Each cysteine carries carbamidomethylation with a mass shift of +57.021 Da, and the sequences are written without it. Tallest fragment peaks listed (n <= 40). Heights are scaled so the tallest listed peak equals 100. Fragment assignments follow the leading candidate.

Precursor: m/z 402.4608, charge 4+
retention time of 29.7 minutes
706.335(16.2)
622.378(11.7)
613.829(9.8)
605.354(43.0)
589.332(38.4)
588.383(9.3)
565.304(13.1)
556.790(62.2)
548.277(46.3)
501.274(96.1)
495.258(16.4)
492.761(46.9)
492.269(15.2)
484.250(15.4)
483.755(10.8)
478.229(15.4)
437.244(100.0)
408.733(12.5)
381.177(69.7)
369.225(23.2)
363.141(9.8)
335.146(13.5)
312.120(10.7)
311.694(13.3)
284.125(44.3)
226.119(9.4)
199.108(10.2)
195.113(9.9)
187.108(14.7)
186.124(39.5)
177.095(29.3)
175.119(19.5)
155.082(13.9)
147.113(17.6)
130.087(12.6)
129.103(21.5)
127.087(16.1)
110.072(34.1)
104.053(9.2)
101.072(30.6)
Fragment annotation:
ion	m/z
y1 +R	175.119
y3 +PP	369.225
y5 +PR	622.378
y5++	311.694
y7++ +GH	408.733
y8++ +G	437.244
y9++ +Q	501.274
y10++ +Q	565.304
y11++ +P	613.829
b3 +PQ[+0.9840]G	284.125
b4 +P	381.177
b5 +P	478.229
y5-NH3	605.354
y9-NH3++	492.761
y10-NH3++	556.790
a2	199.108
internal GP-CO	127.087
internal GP	155.082
internal PP	195.113
internal PQ	226.119
immonium Q	101.072
immonium H	110.072
Sequences that fit:
1. PQ[+0.9840]GPPQQGGHPRPPR | high
Modified residues: deamidation on Q2
Formula: C69H107N25O20
Theoretical neutral mass: 1605.8124 Da
Mass error: +1.0 ppm
Backbone bonds with an ion: 9 of 14
Protein match: Salivary acidic proline-rich phosphoprotein 1/2 (PRH1, P02810)
Species: Homo sapiens
Precursor neutral mass: 1605.814 Da

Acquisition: Sampled organism(s): Homo sapiens. Sample details: material: stimulated saliva; extract: LysC and trypsin digest; method: nano-LC C18 reversed phase, Q Exactive HF, top12 DDA HCD. Enzyme: trypsin. Fragmented using HCD.